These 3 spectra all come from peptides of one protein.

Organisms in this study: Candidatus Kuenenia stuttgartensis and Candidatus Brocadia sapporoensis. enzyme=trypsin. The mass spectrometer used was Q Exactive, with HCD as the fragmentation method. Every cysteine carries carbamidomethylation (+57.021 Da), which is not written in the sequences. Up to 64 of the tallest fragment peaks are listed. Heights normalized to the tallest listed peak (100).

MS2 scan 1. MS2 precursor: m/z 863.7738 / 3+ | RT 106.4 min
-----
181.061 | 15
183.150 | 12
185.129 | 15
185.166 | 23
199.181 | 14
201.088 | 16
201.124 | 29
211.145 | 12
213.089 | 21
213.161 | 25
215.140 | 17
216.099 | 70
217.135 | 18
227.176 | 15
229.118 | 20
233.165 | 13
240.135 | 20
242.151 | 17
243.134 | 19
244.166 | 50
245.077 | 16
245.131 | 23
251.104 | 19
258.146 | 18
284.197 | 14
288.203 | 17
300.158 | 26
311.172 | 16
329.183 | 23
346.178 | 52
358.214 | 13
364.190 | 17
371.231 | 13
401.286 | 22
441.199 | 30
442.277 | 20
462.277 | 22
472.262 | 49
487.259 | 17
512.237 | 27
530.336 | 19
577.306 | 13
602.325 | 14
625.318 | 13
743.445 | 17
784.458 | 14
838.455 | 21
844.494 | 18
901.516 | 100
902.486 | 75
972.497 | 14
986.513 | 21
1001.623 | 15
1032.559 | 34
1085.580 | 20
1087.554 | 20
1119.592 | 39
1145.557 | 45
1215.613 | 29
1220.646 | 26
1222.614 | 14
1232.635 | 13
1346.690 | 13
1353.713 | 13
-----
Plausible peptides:
#1 YSILGSDPFLEFTSMGTNVEILR (99%)
Assigned peaks:
240.135 int(LGS-H2O)
251.104 b2
258.146 int(LGS)
284.197 int(ILG)
288.203 y2
346.178 b3-H2O
358.214 int(PFL)
364.190 b3
371.231 int(SILG)
401.286 y3
487.259 int(PFLE)
530.336 y4
743.445 y6
844.494 y7
901.516 y8
1032.559 y9
1119.592 y10
1220.646 y11
1222.614 b11

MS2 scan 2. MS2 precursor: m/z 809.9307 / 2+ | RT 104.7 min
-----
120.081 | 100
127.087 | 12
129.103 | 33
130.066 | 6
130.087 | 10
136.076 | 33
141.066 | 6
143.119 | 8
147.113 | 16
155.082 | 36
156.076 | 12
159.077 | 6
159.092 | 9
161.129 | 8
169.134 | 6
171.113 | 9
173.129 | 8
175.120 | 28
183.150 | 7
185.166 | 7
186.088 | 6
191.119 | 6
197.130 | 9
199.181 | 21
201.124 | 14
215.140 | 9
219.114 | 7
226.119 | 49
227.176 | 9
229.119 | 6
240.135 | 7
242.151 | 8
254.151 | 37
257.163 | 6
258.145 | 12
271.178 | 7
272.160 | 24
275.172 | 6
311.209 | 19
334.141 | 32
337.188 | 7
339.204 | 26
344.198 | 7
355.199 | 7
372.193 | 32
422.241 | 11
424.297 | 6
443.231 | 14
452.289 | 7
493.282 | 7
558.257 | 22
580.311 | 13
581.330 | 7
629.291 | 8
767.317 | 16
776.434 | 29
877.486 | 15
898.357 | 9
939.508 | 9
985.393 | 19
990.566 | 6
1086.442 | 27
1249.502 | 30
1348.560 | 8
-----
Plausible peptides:
#1 (-17.03)-QLFADALTPVSAFQK (99%)
Assigned peaks:
120.081 immonium F
129.103 y1-H2O
130.087 y1-NH3
147.113 y1
197.130 a2
257.163 y2-H2O
258.145 y2-NH3
275.172 y2
334.141 int(FAD)
344.198 a3
355.199 int(PVSA)
372.193 b3
422.241 y3
443.231 b4
493.282 y4
558.257 b5
580.311 y5
629.291 b6
776.434 y7
877.486 y8
990.566 y9
Likely co-fragmented peptide: ASIVYTSMGMSMADR (2+, m/z 810.37): b2 159.077, y1 175.120, b3 272.160, y7 767.317, y8 898.357, y9 985.393, y10 1086.442, y11 1249.502

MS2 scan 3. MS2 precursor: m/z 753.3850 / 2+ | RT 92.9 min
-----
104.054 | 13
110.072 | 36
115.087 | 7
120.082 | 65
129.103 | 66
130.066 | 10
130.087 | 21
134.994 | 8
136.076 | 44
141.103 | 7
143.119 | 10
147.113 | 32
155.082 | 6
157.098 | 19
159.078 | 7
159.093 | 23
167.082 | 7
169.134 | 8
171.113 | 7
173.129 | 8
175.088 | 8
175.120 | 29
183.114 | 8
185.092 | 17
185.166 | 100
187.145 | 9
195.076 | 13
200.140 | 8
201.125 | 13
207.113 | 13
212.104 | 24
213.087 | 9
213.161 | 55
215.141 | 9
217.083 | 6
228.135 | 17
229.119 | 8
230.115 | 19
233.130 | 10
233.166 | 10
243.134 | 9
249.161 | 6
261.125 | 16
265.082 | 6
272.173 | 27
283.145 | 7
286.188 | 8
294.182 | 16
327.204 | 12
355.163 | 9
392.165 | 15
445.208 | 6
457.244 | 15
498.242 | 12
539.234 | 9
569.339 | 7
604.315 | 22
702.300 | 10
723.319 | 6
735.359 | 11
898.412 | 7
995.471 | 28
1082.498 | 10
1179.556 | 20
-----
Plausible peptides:
#1 VINPSPYMFYFK (99%)
Assigned peaks:
104.054 immonium M
120.082 immonium F
129.103 y1-H2O
130.087 y1-NH3
136.076 immonium Y
147.113 y1
157.098 int(PS-CO)
167.082 int(PS-H2O)
185.092 int(PS)
185.166 a2
200.140 int(IN-CO)
212.104 int(NP)
213.161 b2
228.135 int(IN)
233.130 int(PY-CO)
261.125 int(PY)
294.182 y2
327.204 b3
392.165 int(PYM)
445.208 int(PSPY)
457.244 y3
498.242 y7²⁺
539.234 int(PYMF)
604.315 y4
702.300 int(PYMFY)
723.319 int(PSPYMF)
735.359 y5
898.412 y6
995.471 y7
1082.498 y8
1179.556 y9

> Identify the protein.
Anthranilate synthase component 1 (trpE, Q1PZV4, Kuenenia stuttgartiensis).

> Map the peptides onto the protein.
QLFADALTPVSAFQK (26-40), YSILGSDPFLEFTSMGTNVEILR (62-84), VINPSPYMFYFK (272-283).

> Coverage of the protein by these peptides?
Out of 495 residues, 50; that is 10%.